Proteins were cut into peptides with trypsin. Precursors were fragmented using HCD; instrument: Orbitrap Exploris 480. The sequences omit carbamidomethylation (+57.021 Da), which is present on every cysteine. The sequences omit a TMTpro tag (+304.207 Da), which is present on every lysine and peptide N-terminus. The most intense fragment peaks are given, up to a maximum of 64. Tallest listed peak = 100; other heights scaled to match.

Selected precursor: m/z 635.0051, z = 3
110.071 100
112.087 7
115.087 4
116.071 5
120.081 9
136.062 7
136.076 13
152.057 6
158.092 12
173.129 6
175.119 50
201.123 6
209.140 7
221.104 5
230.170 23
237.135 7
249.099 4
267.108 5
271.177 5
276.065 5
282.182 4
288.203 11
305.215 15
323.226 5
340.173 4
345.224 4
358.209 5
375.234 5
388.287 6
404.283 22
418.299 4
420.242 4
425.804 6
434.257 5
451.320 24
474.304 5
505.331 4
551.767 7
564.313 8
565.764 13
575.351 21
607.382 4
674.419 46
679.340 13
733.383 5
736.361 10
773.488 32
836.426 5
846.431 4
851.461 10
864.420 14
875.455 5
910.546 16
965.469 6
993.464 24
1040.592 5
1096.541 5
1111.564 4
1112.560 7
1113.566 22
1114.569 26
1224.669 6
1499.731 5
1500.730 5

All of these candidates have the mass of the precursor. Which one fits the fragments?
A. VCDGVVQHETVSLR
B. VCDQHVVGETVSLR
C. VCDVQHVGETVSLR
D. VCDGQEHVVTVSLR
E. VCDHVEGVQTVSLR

D
Matches (b and y ions) = 11 for A, 10 for B, 10 for C, 17 for D and 10 for E.

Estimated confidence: high, 99%
What each peak is: {"Imm-H": 110.071, "y1": 175.119, "y6": 674.419, "y7": 773.488, "b6": 993.464, "b1": 404.283, "y5": 575.351, "y8": 910.546, "cleaved tag": 305.215, "b5": 864.420, "b3": 679.340, "b7^2+": 565.764, "y1-NH3": 158.092, "y2": 288.203, "b4": 736.361, "b2": 564.313, "int. HV-CO": 209.140, "Imm-R-NH3": 112.087, "int. HV": 237.135, "int. VT-CO": 173.129, "a6": 965.469, "y11": 1224.669, "int. VT": 201.123, "y3": 375.234, "y13 iso1": 1500.730, "y13": 1499.731, "int. EH": 267.108, "y4": 474.304, "y3-NH3": 358.209, "int. CD": 276.065, "a5": 836.426, "y2-NH3": 271.177, "int. EH-H2O": 249.099}